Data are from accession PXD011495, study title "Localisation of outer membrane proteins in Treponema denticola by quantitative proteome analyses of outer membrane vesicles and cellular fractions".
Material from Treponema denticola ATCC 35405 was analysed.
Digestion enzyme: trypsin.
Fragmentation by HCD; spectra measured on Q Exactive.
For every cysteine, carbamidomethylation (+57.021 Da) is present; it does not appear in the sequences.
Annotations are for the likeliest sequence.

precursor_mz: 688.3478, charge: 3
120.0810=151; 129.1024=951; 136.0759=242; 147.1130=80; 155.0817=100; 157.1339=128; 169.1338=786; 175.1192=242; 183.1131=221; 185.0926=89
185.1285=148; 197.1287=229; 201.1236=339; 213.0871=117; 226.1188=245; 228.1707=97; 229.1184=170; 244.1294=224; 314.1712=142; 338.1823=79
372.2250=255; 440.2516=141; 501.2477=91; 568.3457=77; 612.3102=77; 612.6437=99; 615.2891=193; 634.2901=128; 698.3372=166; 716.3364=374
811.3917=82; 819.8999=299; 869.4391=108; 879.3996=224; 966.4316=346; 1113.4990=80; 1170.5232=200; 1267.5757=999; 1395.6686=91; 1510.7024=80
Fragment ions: 175.1192 -> y1, 338.1823 -> y2, 501.2477 -> y3, 615.2891 -> y4, 716.3364 -> y5, 879.3996 -> y6, 966.4316 -> y7, 1113.4990 -> y8, 1170.5232 -> y9, 1267.5757 -> y10, 634.2901 -> y10^2, 1395.6686 -> y11, 698.3372 -> y11^2, 1510.7024 -> y12, 819.8999 -> y13^2, 869.4391 -> y14^2, 612.3102 -> y15^3, 229.1184 -> b2, 811.3917 -> y13-17^2, 201.1236 -> a2, 155.0817 -> internal-PG, 169.1338 -> internal-PV-28, 185.0926 -> internal-DP-28, 197.1287 -> internal-PV, 213.0871 -> internal-DP, 228.1707 -> internal-VK, 244.1294 -> internal-KD, 372.2250 -> internal-KDK, 440.2516 -> internal-DPVK, 568.3457 -> internal-PVKDK, 120.0810 -> imm(F), 136.0759 -> imm(Y), 612.6437 -> y15^3 13C
Candidate: IDPVKDKPGFSYTNYYR 0.99
Mods: none; Molecular formula: C96H139N23O28; Calculated mass: 2062.0160 Da; Cleavages seen: 15 of 16; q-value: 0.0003; Order taken from the database: I1-D2